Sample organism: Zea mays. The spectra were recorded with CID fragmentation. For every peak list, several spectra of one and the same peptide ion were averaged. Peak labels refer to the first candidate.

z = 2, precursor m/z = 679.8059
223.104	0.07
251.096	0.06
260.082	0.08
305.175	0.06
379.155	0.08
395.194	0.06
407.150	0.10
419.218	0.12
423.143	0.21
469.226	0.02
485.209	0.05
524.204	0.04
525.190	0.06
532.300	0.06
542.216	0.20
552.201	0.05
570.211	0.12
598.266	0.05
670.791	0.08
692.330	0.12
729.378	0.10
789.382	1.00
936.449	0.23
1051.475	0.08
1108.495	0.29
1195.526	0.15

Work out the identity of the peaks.
223.104: a2
251.096: b2
260.082: SGD internal
305.175: y3
395.194: y7++
407.150: SGDF internal
419.218: y4
423.143: b4
485.209: PC(cam)IN internal
532.300: y5
542.216: a5
552.201: b5-H2O
570.211: b5
598.266: y11++
670.791: precursor-H2O++
692.330: y6
789.382: y7
936.449: y8
1051.475: y9
1108.495: y10
1195.526: y11

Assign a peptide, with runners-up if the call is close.
YSGDFPC(cam)INTGK (near certain)

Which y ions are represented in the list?
y3, y4, y5, y6, y7, y8, y9, y10 and y11.

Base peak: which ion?
That's y7 at m/z 789.382, in other words the last 7 residues (PCINTGK), charge 1+.